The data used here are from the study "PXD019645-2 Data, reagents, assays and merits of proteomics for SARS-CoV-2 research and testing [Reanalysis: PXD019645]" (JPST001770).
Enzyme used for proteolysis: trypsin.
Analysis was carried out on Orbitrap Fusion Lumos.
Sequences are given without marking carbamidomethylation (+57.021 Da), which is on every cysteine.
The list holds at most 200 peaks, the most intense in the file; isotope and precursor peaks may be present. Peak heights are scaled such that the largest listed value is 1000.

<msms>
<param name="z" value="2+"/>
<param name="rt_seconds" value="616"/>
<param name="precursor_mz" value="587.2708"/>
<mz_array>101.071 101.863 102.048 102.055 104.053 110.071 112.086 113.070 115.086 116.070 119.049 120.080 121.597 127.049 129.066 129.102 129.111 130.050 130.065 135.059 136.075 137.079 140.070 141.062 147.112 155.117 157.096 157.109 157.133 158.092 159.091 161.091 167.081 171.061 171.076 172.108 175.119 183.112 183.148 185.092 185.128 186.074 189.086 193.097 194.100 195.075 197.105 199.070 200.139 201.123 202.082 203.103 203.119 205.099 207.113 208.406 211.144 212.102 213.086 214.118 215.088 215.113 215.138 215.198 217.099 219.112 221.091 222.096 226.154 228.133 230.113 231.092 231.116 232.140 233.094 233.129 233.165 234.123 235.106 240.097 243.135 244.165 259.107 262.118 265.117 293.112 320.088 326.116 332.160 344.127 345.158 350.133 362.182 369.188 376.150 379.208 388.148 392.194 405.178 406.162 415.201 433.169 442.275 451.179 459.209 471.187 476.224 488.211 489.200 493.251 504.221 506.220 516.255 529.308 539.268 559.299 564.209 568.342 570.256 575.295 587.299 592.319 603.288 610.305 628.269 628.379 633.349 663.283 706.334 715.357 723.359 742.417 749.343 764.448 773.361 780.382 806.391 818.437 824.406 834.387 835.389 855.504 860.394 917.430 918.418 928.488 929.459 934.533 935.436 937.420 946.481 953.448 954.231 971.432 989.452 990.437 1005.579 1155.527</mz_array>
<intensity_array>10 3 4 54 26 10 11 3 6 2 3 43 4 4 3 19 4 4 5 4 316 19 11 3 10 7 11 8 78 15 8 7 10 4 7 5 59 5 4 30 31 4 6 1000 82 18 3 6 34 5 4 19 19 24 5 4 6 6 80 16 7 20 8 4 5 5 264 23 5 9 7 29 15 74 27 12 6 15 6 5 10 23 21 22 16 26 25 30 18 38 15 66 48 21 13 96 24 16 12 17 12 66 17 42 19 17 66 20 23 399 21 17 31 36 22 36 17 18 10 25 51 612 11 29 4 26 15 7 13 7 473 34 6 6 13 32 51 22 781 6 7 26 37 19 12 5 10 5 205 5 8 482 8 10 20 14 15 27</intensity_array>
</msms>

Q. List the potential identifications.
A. GYETMVNFGR
ID confidence: 0.99

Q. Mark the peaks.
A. 102.06 Imm-E; 104.05 Imm-M; 112.09 Imm-R-NH3; 120.08 Imm-F; 136.08 Imm-Y; 137.08 Imm-Y+i; 157.11 y(1)-H2O; 158.09 y(1)-NH3; 175.12 y(1); 193.10 a(2); 194.10 a(2)+i; 203.12 internal MV-CO; 205.10 internal TM-CO; 214.12 internal VN; 215.11 y(2)-NH3; 221.09 b(2); 222.10 b(2)+i; 231.12 internal MV; 232.14 y(2); 233.09 internal TM; 234.12 internal NF-CO; 262.12 internal NF; 265.12 internal YE-CO; 293.11 internal YE; 332.16 internal TMV; 345.16 internal MVN; 350.13 b(3); 362.18 y(6)^2; 379.21 y(3); 433.17 b(4)-H2O; 451.18 b(4); 476.22 y(4)-NH3; 493.25 y(4); 564.21 b(5)-H2O; 575.30 y(5)-NH3; 592.32 y(5); 663.28 b(6)-H2O; 706.33 y(6)-NH3; 723.36 y(6); 806.39 y(7)-H2O; 824.41 y(7); 935.44 y(8)-H2O; 953.45 y(8)

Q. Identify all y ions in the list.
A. y1, y2, y3, y4, y5, y6, y7 and y8.

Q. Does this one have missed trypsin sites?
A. No, none.

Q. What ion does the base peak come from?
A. m/z 193.097: a(2), the first 2 residues (GY), charge 1+, minus CO.

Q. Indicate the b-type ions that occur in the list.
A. b2, b3 and b4.